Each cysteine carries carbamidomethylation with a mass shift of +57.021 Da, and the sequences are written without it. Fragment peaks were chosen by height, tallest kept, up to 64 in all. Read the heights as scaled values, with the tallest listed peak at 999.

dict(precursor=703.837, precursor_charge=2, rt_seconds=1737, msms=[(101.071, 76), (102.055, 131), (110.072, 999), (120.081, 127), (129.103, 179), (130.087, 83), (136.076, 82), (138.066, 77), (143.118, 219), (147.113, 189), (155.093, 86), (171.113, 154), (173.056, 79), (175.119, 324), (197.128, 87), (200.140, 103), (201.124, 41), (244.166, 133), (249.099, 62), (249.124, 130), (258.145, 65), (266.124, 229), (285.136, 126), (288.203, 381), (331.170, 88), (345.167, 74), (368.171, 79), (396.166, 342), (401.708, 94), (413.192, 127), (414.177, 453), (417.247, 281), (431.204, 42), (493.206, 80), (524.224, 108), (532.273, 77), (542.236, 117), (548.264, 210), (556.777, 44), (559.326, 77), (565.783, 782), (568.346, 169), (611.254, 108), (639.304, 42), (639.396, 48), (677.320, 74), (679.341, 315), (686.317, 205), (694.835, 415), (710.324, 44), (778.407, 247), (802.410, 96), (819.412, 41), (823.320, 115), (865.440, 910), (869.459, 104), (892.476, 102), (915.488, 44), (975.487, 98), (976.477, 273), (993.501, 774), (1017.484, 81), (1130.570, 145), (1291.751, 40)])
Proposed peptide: EFHQSVFDELR
Match confidence: 99%
Alternatives: none
Calculated monoisotopic mass: 1405.6626 Da; Cleavages seen: 9 of 10; Organism: Homo sapiens; Residues the ladder does not order: E1-F2
Identified fragments:
m/z 110.07: immonium H
m/z 865.44: y7
m/z 565.78: y9++
m/z 993.50: y8
m/z 414.18: b3
m/z 694.84: precursor-H2O++
m/z 288.20: y2
m/z 396.17: b3-H2O
m/z 175.12: y1
m/z 679.34: y5
m/z 417.25: y3
m/z 976.48: y8-NH3
m/z 778.41: y6
m/z 266.12: int. HQ
m/z 102.06: a1
m/z 249.12: a2
m/z 120.08: immonium F
m/z 413.19: int. FHQ
m/z 285.14: int. FH
m/z 542.24: b4
m/z 611.25: b5-H2O
m/z 524.22: b4-H2O
m/z 975.49: y8-H2O
m/z 331.17: y5-H2O++
m/z 532.27: y4
m/z 101.07: immonium Q
m/z 556.78: y9-H2O++
m/z 710.32: b6-H2O

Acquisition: Sample from Homo sapiens. Experimental condition: run type: fraction series; strain: Hep3B; material: cells; health: hepatocellular carcinoma; method: Q Exactive, data-dependent LC-MS/MS; fraction: fraction 3. Peptides were fragmented with HCD.